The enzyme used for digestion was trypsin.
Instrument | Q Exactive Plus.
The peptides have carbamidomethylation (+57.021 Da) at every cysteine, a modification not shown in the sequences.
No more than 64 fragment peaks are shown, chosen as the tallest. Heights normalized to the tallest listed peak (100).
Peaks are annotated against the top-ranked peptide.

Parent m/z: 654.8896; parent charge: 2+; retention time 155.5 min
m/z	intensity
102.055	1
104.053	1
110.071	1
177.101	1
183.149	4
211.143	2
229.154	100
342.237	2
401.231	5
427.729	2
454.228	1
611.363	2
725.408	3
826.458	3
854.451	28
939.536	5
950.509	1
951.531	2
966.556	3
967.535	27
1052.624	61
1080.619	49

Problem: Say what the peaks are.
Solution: 229.154 [y2], 342.237 [y3], 401.231 [b3], 611.363 [b5], 725.408 [b6], 854.451 [b7], 427.729 [b7++], 967.535 [b8], 1080.619 [b9], 211.143 [y2-H2O], 950.509 [b8-NH3], 826.458 [a7], 939.536 [a8], 1052.624 [a9], 454.228 [PLNE internal], 102.055 [immonium E], 104.053 [immonium M]

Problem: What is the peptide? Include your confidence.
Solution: MLRPLNELLPL
How sure: 0.99
Alternative assignments: none close

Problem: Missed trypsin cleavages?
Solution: The peptide contains none.

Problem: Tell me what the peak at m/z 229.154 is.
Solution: You are looking at y2 at m/z 229.154, which corresponds to the last 2 residues (PL), charge 1+.